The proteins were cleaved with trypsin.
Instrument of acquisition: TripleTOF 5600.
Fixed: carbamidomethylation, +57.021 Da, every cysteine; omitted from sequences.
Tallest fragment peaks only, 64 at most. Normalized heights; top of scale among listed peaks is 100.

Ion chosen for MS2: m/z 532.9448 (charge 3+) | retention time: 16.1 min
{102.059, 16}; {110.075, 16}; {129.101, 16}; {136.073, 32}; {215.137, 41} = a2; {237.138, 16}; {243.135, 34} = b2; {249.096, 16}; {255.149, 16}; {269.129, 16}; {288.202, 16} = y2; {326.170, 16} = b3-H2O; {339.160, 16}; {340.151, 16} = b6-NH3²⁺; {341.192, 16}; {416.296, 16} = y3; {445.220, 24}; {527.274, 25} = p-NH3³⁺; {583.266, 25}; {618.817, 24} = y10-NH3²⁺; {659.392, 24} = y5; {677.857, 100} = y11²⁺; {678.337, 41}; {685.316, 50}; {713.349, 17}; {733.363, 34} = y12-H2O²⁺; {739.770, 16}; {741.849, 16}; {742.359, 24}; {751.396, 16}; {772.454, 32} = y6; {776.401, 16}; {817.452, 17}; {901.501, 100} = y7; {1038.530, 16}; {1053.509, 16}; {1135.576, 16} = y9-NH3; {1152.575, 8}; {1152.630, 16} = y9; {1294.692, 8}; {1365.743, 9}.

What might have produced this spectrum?
LETTNHELNEKLR (good, 90%)

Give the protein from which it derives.
Keratin, type I cytoskeletal 47 kDa-like (LOC109084359, A0A9Q9ZTI9), residues 156 to 168; number of other genes with the same peptide: 3.